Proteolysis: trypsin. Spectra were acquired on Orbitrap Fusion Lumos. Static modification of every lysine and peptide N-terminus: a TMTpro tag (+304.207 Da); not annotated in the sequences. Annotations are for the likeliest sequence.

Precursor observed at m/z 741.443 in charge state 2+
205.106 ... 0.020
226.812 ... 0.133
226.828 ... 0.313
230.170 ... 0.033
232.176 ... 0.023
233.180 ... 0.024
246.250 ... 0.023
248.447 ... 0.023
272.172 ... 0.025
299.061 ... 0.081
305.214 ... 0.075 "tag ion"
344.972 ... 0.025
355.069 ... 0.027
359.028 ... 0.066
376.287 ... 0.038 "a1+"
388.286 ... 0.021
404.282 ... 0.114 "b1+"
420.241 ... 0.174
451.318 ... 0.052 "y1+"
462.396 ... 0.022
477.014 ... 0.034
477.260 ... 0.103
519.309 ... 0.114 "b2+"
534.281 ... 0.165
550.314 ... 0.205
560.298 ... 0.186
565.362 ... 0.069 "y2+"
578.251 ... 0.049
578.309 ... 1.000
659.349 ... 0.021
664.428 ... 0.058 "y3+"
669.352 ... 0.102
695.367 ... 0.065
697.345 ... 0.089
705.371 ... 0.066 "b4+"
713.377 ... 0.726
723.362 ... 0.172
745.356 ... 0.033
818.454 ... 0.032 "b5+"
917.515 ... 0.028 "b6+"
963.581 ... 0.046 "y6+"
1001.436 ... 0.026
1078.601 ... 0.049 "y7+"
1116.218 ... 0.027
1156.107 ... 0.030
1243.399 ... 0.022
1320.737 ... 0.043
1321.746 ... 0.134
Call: VN[Deamidated]ADIVNK (very likely, 85%)
PTMs: deamidation on N2
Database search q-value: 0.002
Residues whose order the peaks leave open: A3-D4